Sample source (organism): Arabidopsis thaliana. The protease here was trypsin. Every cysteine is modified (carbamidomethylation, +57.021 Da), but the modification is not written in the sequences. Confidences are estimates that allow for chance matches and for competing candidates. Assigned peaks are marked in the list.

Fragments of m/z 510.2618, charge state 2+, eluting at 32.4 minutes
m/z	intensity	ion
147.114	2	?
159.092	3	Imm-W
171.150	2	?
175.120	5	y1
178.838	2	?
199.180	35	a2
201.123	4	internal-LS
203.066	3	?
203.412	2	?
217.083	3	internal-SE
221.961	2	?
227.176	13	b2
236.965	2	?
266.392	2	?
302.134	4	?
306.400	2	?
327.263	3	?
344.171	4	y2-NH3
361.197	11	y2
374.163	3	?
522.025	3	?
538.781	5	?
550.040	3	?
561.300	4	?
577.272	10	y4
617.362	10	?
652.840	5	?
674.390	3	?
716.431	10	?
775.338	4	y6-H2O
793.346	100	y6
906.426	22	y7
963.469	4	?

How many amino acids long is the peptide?
Residues: 8.

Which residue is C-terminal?
R, arginine.

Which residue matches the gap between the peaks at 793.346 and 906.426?
Spacing 113.080 -> leucine or isoleucine (L/I), residue mass 113.084.

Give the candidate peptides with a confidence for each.
ILSESEWR
Match confidence: 0.98

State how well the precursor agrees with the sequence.
The theoretical value, m/z 510.2615, yields a relative error of +0.7 ppm.